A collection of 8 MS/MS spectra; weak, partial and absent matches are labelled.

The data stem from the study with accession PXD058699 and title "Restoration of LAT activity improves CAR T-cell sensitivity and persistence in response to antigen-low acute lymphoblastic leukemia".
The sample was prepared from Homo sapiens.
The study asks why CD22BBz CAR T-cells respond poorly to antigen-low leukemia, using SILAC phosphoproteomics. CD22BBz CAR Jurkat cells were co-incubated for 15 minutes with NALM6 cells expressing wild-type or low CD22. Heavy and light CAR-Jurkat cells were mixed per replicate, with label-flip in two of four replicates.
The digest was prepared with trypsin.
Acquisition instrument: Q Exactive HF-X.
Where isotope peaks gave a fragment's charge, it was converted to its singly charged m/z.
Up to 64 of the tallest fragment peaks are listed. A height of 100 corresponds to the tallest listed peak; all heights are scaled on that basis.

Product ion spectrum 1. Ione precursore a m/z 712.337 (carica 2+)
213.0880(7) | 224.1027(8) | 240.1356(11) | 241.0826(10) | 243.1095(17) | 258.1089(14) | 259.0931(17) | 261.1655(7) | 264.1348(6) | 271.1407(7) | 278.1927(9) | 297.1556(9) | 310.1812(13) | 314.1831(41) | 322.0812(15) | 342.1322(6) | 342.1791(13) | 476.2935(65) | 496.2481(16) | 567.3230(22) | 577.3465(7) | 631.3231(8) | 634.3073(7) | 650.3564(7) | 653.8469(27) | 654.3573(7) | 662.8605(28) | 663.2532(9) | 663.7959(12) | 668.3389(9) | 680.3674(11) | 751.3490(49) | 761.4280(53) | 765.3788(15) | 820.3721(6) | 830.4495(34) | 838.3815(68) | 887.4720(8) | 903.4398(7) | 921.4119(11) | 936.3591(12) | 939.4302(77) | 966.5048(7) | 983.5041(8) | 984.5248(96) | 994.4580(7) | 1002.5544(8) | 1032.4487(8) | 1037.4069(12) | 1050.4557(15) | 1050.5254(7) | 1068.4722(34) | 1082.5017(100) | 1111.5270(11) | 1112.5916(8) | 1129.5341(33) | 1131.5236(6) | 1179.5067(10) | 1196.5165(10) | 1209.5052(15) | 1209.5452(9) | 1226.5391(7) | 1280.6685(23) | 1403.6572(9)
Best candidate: GGVGAPGS(+79.97)PSTPPTR(+6.02)
P(correct): 0.98
Formula: C50[13C]6H93N18O23P
Calculated mass: 1422.6600 Da
Neutral mass: 1422.659 Da
Peak identities:
213.0880(7) unknown | 224.1027(8) unknown | 240.1356(11) unknown | 241.0826(10) unknown | 243.1095(17) unknown | 258.1089(14) unknown | 259.0931(17) unknown | 261.1655(7) unknown | 264.1348(6) unknown | 271.1407(7) b_4 | 278.1927(9) unknown | 297.1556(9) unknown | 310.1812(13) unknown | 314.1831(41) a_5 | 322.0812(15) internal PGS(+79.97) | 342.1322(6) unknown | 342.1791(13) b_5 | 476.2935(65) y_4 | 496.2481(16) b_7 | 567.3230(22) unknown | 577.3465(7) y_5 | 631.3231(8) unknown | 634.3073(7) unknown | 650.3564(7) unknown | 653.8469(27) unknown | 654.3573(7) unknown | 662.8605(28) unknown | 663.2532(9) b_8 | 663.7959(12) unknown | 668.3389(9) unknown | 680.3674(11) unknown | 751.3490(49) unknown | 761.4280(53) y_7 | 765.3788(15) unknown | 820.3721(6) unknown | 830.4495(34) y_8-98 | 838.3815(68) unknown | 887.4720(8) y_9-98 | 903.4398(7) unknown | 921.4119(11) unknown | 936.3591(12) unknown | 939.4302(77) unknown | 966.5048(7) unknown | 983.5041(8) unknown | 984.5248(96) y_10-98 | 994.4580(7) unknown | 1002.5544(8) unknown | 1032.4487(8) unknown | 1037.4069(12) unknown | 1050.4557(15) unknown | 1050.5254(7) unknown | 1068.4722(34) unknown | 1082.5017(100) y_10 | 1111.5270(11) unknown | 1112.5916(8) y_12-98 | 1129.5341(33) unknown | 1131.5236(6) unknown | 1179.5067(10) unknown | 1196.5165(10) unknown | 1209.5052(15) unknown | 1209.5452(9) unknown | 1226.5391(7) unknown | 1280.6685(23) unknown | 1403.6572(9) unknown

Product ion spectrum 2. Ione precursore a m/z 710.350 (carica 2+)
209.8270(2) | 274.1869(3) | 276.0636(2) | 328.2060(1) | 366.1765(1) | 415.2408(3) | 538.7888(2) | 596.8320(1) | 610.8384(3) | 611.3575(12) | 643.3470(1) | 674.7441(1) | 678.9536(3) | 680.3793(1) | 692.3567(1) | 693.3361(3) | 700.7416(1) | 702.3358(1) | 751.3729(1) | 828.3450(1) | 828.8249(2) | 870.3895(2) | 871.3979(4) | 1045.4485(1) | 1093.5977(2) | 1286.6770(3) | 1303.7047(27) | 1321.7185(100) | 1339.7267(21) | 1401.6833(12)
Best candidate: EVHNR(+6.02)S(+79.97)PVSFR(+6.02)
P(correct): 0.90
Formula: C45[13C]12H91N20O20P
Calculated mass: 1418.6859 Da
Neutral mass: 1418.685 Da
Peak identities:
209.8270(2) unknown | 274.1869(3) unknown | 276.0636(2) unknown | 328.2060(1) y_2 | 366.1765(1) b_3 | 415.2408(3) y_3 | 538.7888(2) unknown | 596.8320(1) y_10-98^2+ | 610.8384(3) unknown | 611.3575(12) y_5 | 643.3470(1) unknown | 674.7441(1) unknown | 678.9536(3) unknown | 680.3793(1) y_6-98 | 692.3567(1) unknown | 693.3361(3) unknown | 700.7416(1) unknown | 702.3358(1) unknown | 751.3729(1) unknown | 828.3450(1) unknown | 828.8249(2) unknown | 870.3895(2) unknown | 871.3979(4) unknown | 1045.4485(1) unknown | 1093.5977(2) y_9-98 | 1286.6770(3) unknown | 1303.7047(27) unknown | 1321.7185(100) unknown | 1339.7267(21) unknown | 1401.6833(12) unknown

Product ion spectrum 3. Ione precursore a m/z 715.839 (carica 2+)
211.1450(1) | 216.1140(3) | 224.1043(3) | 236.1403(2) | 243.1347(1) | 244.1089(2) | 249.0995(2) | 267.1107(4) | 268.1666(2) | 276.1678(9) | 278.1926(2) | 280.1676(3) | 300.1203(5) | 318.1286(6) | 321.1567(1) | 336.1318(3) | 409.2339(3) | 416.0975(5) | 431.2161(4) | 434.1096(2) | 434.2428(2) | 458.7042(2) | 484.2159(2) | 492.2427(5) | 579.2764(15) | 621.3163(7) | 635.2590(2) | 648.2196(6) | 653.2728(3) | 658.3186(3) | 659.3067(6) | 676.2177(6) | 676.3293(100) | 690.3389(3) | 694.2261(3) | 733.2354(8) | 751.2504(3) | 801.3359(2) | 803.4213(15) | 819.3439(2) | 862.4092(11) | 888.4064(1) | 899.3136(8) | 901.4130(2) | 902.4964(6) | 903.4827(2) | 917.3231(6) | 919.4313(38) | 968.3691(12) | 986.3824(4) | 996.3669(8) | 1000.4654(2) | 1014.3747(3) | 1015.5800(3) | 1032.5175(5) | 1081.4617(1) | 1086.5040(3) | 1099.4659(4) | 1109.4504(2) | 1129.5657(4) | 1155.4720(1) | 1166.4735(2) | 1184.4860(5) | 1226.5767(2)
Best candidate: STELVLS(+79.97)PDMPR(+6.02)
P(correct): 0.90
Formula: C51[13C]6H98N15O23PS
Calculated mass: 1429.6620 Da
Neutral mass: 1429.663 Da
Peak identities:
211.1450(1) unknown | 216.1140(3) unknown | 224.1043(3) unknown | 236.1403(2) unknown | 243.1347(1) unknown | 244.1089(2) unknown | 249.0995(2) unknown | 267.1107(4) unknown | 268.1666(2) unknown | 276.1678(9) unknown | 278.1926(2) y_2 | 280.1676(3) unknown | 300.1203(5) b_3-18 | 318.1286(6) b_3 | 321.1567(1) unknown | 336.1318(3) unknown | 409.2339(3) y_3 | 416.0975(5) unknown | 431.2161(4) b_4 | 434.1096(2) unknown | 434.2428(2) unknown | 458.7042(2) unknown | 484.2159(2) unknown | 492.2427(5) unknown | 579.2764(15) unknown | 621.3163(7) y_5 | 635.2590(2) unknown | 648.2196(6) unknown | 653.2728(3) unknown | 658.3186(3) unknown | 659.3067(6) unknown | 676.2177(6) unknown | 676.3293(100) unknown | 690.3389(3) y_6-98 | 694.2261(3) unknown | 733.2354(8) unknown | 751.2504(3) unknown | 801.3359(2) unknown | 803.4213(15) y_7-98 | 819.3439(2) unknown | 862.4092(11) unknown | 888.4064(1) unknown | 899.3136(8) unknown | 901.4130(2) unknown | 902.4964(6) y_8-98 | 903.4827(2) unknown | 917.3231(6) unknown | 919.4313(38) unknown | 968.3691(12) unknown | 986.3824(4) unknown | 996.3669(8) unknown | 1000.4654(2) y_8 | 1014.3747(3) unknown | 1015.5800(3) y_9-98 | 1032.5175(5) unknown | 1081.4617(1) unknown | 1086.5040(3) unknown | 1099.4659(4) unknown | 1109.4504(2) unknown | 1129.5657(4) unknown | 1155.4720(1) unknown | 1166.4735(2) unknown | 1184.4860(5) unknown | 1226.5767(2) unknown

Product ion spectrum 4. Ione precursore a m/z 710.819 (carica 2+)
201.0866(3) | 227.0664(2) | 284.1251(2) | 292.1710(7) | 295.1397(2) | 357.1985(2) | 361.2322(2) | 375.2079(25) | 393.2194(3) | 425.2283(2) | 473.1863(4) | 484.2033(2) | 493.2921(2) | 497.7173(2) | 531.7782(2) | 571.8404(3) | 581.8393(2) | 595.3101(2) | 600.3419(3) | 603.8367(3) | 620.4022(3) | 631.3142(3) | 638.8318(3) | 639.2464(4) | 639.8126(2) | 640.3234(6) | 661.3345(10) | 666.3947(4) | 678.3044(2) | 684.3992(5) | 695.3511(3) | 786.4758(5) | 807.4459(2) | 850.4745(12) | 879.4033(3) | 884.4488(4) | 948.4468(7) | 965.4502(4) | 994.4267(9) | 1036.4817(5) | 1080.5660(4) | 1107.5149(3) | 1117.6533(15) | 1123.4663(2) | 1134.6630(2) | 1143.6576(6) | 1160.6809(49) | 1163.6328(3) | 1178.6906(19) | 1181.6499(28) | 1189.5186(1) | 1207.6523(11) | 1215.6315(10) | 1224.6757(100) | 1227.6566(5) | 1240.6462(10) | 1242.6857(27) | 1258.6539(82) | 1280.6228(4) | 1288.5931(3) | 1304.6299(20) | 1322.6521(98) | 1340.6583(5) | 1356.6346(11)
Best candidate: R(+6.02)ET(+79.97)PS(+79.97)PR(+6.02)PM(+15.99)R(+6.02)
P(correct): 0.85
Other possibilities: none of these - 0.15
Formula: C32[13C]18H89N19O22P2S
Calculated mass: 1419.6229 Da
Neutral mass: 1419.623 Da
Peak identities:
201.0866(3) unknown | 227.0664(2) unknown | 284.1251(2) unknown | 292.1710(7) b_2 | 295.1397(2) unknown | 357.1985(2) unknown | 361.2322(2) y_3-64 | 375.2079(25) b_3-98 | 393.2194(3) unknown | 425.2283(2) y_3 | 473.1863(4) b_3 | 484.2033(2) unknown | 493.2921(2) unknown | 497.7173(2) unknown | 531.7782(2) unknown | 571.8404(3) unknown | 581.8393(2) unknown | 595.3101(2) unknown | 600.3419(3) unknown | 603.8367(3) unknown | 620.4022(3) y_5-64 | 631.3142(3) unknown | 638.8318(3) unknown | 639.2464(4) unknown | 639.8126(2) unknown | 640.3234(6) unknown | 661.3345(10) unknown | 666.3947(4) unknown | 678.3044(2) unknown | 684.3992(5) y_5 | 695.3511(3) unknown | 786.4758(5) unknown | 807.4459(2) unknown | 850.4745(12) y_7-98 | 879.4033(3) unknown | 884.4488(4) y_7-64 | 948.4468(7) y_7 | 965.4502(4) unknown | 994.4267(9) unknown | 1036.4817(5) unknown | 1080.5660(4) unknown | 1107.5149(3) unknown | 1117.6533(15) unknown | 1123.4663(2) unknown | 1134.6630(2) unknown | 1143.6576(6) unknown | 1160.6809(49) unknown | 1163.6328(3) unknown | 1178.6906(19) unknown | 1181.6499(28) unknown | 1189.5186(1) unknown | 1207.6523(11) unknown | 1215.6315(10) unknown | 1224.6757(100) unknown | 1227.6566(5) unknown | 1240.6462(10) unknown | 1242.6857(27) unknown | 1258.6539(82) unknown | 1280.6228(4) unknown | 1288.5931(3) unknown | 1304.6299(20) unknown | 1322.6521(98) unknown | 1340.6583(5) unknown | 1356.6346(11) unknown

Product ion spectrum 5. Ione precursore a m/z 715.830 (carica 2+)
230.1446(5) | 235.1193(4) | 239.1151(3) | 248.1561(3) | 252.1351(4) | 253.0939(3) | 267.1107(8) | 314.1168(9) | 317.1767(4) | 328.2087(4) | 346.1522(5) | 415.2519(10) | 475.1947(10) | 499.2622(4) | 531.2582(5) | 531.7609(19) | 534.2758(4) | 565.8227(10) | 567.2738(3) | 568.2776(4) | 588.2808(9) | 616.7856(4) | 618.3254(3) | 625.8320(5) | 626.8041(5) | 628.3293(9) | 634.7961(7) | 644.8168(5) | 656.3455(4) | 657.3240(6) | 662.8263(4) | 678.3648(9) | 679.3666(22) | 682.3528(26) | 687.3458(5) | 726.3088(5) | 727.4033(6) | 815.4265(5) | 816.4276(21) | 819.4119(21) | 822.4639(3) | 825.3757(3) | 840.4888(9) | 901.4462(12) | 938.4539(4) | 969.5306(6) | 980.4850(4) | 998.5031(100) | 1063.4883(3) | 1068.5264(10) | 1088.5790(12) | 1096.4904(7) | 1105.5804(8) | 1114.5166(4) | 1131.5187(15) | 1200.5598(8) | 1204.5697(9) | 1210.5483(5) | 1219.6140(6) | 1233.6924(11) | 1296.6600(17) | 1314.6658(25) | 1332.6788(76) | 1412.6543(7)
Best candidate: EPHELVGSS(+79.97)PHR(+6.02)
P(correct): 0.70
Other possibilities: EPHELVGS(+79.97)SPHR(+6.02) - 0.15
Neutral mass: 1429.645 Da
Peak identities, assuming the first:
230.1446(5) unknown | 235.1193(4) unknown | 239.1151(3) unknown | 248.1561(3) unknown | 252.1351(4) unknown | 253.0939(3) unknown | 267.1107(8) unknown | 314.1168(9) unknown | 317.1767(4) unknown | 328.2087(4) unknown | 346.1522(5) b_3-18 | 415.2519(10) y_3 | 475.1947(10) b_4-18 | 499.2622(4) unknown | 531.2582(5) unknown | 531.7609(19) unknown | 534.2758(4) unknown | 565.8227(10) unknown | 567.2738(3) unknown | 568.2776(4) unknown | 588.2808(9) b_5-18 | 616.7856(4) unknown | 618.3254(3) unknown | 625.8320(5) unknown | 626.8041(5) unknown | 628.3293(9) y_6-98 | 634.7961(7) unknown | 644.8168(5) unknown | 656.3455(4) unknown | 657.3240(6) unknown | 662.8263(4) unknown | 678.3648(9) unknown | 679.3666(22) unknown | 682.3528(26) unknown | 687.3458(5) b_6-18 | 726.3088(5) y_6 | 727.4033(6) y_7-98 | 815.4265(5) unknown | 816.4276(21) unknown | 819.4119(21) unknown | 822.4639(3) unknown | 825.3757(3) y_7 | 840.4888(9) y_8-98 | 901.4462(12) unknown | 938.4539(4) y_8 | 969.5306(6) y_9-98 | 980.4850(4) unknown | 998.5031(100) unknown | 1063.4883(3) unknown | 1068.5264(10) unknown | 1088.5790(12) unknown | 1096.4904(7) unknown | 1105.5804(8) unknown | 1114.5166(4) unknown | 1131.5187(15) unknown | 1200.5598(8) unknown | 1204.5697(9) y_10 | 1210.5483(5) unknown | 1219.6140(6) unknown | 1233.6924(11) unknown | 1296.6600(17) unknown | 1314.6658(25) unknown | 1332.6788(76) unknown | 1412.6543(7) unknown

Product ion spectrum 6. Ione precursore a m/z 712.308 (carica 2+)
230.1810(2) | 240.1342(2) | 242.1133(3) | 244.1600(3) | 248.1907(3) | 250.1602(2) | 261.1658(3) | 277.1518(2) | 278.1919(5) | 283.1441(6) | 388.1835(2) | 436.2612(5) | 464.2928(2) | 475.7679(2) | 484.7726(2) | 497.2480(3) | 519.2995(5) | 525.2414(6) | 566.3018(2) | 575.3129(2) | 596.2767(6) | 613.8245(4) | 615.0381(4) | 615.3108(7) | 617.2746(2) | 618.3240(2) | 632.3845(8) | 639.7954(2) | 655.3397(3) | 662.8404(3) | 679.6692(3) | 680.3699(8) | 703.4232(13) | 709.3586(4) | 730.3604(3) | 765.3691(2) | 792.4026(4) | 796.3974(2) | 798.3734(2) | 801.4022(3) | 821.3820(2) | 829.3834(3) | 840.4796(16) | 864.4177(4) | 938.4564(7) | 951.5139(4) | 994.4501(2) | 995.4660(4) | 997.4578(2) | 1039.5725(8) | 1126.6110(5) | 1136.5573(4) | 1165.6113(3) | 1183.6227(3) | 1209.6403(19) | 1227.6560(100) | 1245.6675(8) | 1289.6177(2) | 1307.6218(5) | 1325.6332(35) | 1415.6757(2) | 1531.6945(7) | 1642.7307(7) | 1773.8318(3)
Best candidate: TSAQHALT(+79.97)SVS(+79.97)R(+6.02)
P(correct): 0.70
Other possibilities: TSAQHALT(+79.97)S(+79.97)VSR(+6.02) - 0.20; none of these - 0.10
Neutral mass: 1422.601 Da
Peak identities, assuming the first:
230.1810(2) unknown | 240.1342(2) unknown | 242.1133(3) b_3-18 | 244.1600(3) unknown | 248.1907(3) unknown | 250.1602(2) y_2-98 | 261.1658(3) unknown | 277.1518(2) unknown | 278.1919(5) unknown | 283.1441(6) unknown | 388.1835(2) b_4 | 436.2612(5) y_4-98 | 464.2928(2) unknown | 475.7679(2) unknown | 484.7726(2) unknown | 497.2480(3) a_5 | 519.2995(5) unknown | 525.2414(6) b_5 | 566.3018(2) unknown | 575.3129(2) unknown | 596.2767(6) b_6 | 613.8245(4) unknown | 615.0381(4) unknown | 615.3108(7) unknown | 617.2746(2) y_5-98 | 618.3240(2) unknown | 632.3845(8) unknown | 639.7954(2) unknown | 655.3397(3) unknown | 662.8404(3) unknown | 679.6692(3) unknown | 680.3699(8) unknown | 703.4232(13) unknown | 709.3586(4) b_7 | 730.3604(3) y_6-98 | 765.3691(2) unknown | 792.4026(4) b_8-98 | 796.3974(2) unknown | 798.3734(2) unknown | 801.4022(3) y_7-98 | 821.3820(2) unknown | 829.3834(3) unknown | 840.4796(16) unknown | 864.4177(4) unknown | 938.4564(7) y_8-98 | 951.5139(4) unknown | 994.4501(2) unknown | 995.4660(4) unknown | 997.4578(2) unknown | 1039.5725(8) unknown | 1126.6110(5) unknown | 1136.5573(4) unknown | 1165.6113(3) unknown | 1183.6227(3) unknown | 1209.6403(19) unknown | 1227.6560(100) unknown | 1245.6675(8) unknown | 1289.6177(2) unknown | 1307.6218(5) unknown | 1325.6332(35) unknown | 1415.6757(2) unknown | 1531.6945(7) unknown | 1642.7307(7) unknown | 1773.8318(3) unknown

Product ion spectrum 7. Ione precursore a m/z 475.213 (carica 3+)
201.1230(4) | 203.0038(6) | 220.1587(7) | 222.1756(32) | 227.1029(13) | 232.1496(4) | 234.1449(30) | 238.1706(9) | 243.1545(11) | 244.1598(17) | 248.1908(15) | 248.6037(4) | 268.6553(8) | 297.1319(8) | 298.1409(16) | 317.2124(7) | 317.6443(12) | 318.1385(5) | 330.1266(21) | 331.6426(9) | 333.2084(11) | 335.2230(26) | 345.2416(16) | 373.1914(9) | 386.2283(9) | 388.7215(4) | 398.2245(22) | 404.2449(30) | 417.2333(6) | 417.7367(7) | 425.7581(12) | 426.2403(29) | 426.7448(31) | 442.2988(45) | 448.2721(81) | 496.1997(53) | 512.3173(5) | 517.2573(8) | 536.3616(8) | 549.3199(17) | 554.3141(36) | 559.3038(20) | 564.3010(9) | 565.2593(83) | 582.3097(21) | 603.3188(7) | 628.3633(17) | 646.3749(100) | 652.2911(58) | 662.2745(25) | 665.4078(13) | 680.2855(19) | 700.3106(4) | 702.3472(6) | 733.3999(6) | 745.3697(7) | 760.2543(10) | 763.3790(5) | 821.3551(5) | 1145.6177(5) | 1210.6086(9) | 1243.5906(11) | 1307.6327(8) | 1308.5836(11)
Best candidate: R(+6.02)S(+79.97)PS(+79.97)PSPTPEAK(+4.03)
P(correct): 0.99
Formula: C47[13C]6H86[2H]4N16O25P2
Calculated mass: 1422.6191 Da
Neutral mass: 1422.617 Da
Peak identities:
201.1230(4) unknown | 203.0038(6) unknown | 220.1587(7) unknown | 222.1756(32) y_2 | 227.1029(13) unknown | 232.1496(4) b_2-98 | 234.1449(30) unknown | 238.1706(9) unknown | 243.1545(11) unknown | 244.1598(17) unknown | 248.1908(15) unknown | 248.6037(4) b_4-98^2+ | 268.6553(8) unknown | 297.1319(8) b_5-98^2+ | 298.1409(16) internal PEA | 317.2124(7) unknown | 317.6443(12) unknown | 318.1385(5) unknown | 330.1266(21) b_2 | 331.6426(9) unknown | 333.2084(11) y_3-18 | 335.2230(26) unknown | 345.2416(16) unknown | 373.1914(9) unknown | 386.2283(9) unknown | 388.7215(4) unknown | 398.2245(22) unknown | 404.2449(30) unknown | 417.2333(6) unknown | 417.7367(7) unknown | 425.7581(12) unknown | 426.2403(29) unknown | 426.7448(31) unknown | 442.2988(45) unknown | 448.2721(81) y_4 | 496.1997(53) b_4-98 | 512.3173(5) unknown | 517.2573(8) unknown | 536.3616(8) unknown | 549.3199(17) y_5 | 554.3141(36) unknown | 559.3038(20) unknown | 564.3010(9) unknown | 565.2593(83) unknown | 582.3097(21) unknown | 603.3188(7) unknown | 628.3633(17) y_6-18 | 646.3749(100) y_6 | 652.2911(58) unknown | 662.2745(25) unknown | 665.4078(13) unknown | 680.2855(19) b_6-98 | 700.3106(4) unknown | 702.3472(6) unknown | 733.3999(6) y_7 | 745.3697(7) unknown | 760.2543(10) b_6-18 | 763.3790(5) unknown | 821.3551(5) unknown | 1145.6177(5) unknown | 1210.6086(9) unknown | 1243.5906(11) unknown | 1307.6327(8) unknown | 1308.5836(11) unknown

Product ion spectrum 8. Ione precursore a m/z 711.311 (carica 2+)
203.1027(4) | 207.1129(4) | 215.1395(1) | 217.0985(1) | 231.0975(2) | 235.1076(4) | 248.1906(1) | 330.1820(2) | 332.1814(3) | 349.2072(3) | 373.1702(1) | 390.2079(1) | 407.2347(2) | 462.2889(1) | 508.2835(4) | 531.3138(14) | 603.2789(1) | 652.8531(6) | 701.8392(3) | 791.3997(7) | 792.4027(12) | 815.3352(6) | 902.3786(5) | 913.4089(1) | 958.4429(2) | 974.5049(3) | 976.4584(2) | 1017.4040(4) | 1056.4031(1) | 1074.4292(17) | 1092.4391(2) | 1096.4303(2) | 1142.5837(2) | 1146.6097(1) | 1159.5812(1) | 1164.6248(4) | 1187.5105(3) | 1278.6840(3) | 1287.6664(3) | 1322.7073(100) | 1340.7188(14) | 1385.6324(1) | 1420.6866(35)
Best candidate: FSIGDSPDSST(+79.97)PK(+4.03)
P(correct): 0.55
Other possibilities: FSIGDSPDS(+79.97)STPK(+4.03) - 0.20; FSIGDSPDSS(+79.97)TPK(+4.03) - 0.20
Neutral mass: 1420.607 Da
Peak identities, assuming the first:
203.1027(4) unknown | 207.1129(4) a_2 | 215.1395(1) unknown | 217.0985(1) b_2-18 | 231.0975(2) unknown | 235.1076(4) b_2 | 248.1906(1) y_2 | 330.1820(2) b_3-18 | 332.1814(3) unknown | 349.2072(3) unknown | 373.1702(1) unknown | 390.2079(1) unknown | 407.2347(2) unknown | 462.2889(1) unknown | 508.2835(4) unknown | 531.3138(14) unknown | 603.2789(1) unknown | 652.8531(6) unknown | 701.8392(3) unknown | 791.3997(7) unknown | 792.4027(12) unknown | 815.3352(6) unknown | 902.3786(5) y_8 | 913.4089(1) unknown | 958.4429(2) unknown | 974.5049(3) unknown | 976.4584(2) y_10-98 | 1017.4040(4) y_9 | 1056.4031(1) unknown | 1074.4292(17) y_10 | 1092.4391(2) unknown | 1096.4303(2) unknown | 1142.5837(2) unknown | 1146.6097(1) unknown | 1159.5812(1) unknown | 1164.6248(4) unknown | 1187.5105(3) y_11 | 1278.6840(3) unknown | 1287.6664(3) unknown | 1322.7073(100) unknown | 1340.7188(14) unknown | 1385.6324(1) unknown | 1420.6866(35) unknown